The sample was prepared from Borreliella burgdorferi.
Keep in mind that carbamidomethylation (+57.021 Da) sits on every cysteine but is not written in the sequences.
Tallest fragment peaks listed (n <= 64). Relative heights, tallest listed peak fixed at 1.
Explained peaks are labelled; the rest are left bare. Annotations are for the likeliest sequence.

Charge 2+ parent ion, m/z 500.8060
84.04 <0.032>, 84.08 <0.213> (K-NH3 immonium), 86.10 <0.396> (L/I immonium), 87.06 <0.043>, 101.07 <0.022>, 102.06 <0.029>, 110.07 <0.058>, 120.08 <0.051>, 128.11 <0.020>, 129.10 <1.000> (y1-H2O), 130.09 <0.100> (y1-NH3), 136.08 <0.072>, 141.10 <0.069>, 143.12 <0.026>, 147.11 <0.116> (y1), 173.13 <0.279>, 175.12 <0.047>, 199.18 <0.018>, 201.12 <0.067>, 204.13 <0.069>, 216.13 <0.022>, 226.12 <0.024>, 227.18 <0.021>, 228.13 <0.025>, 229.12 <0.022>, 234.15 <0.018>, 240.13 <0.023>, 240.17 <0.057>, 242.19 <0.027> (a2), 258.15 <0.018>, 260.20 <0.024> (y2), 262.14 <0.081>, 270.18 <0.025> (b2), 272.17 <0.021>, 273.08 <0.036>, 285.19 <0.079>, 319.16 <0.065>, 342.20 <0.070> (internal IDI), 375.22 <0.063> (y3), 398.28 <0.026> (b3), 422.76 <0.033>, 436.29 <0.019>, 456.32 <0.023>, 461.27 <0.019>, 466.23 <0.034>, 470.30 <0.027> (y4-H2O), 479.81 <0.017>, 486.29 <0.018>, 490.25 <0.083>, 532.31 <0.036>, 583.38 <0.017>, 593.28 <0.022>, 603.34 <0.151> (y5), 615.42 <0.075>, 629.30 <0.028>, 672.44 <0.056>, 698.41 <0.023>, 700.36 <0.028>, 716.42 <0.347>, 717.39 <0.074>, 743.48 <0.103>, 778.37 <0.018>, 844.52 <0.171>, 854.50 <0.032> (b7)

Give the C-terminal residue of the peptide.
Lysine, K.

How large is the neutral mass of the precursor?
Using (m/z − 1.00728) × 2, the mass is 999.597 Da.

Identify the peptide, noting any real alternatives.
* (+42.01)-VKKN(+0.98)IDIK [99%]

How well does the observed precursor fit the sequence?
Using the theoretical m/z of 500.8055, one obtains an error of +1.0 ppm.

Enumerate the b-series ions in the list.
b2, b3 and b7.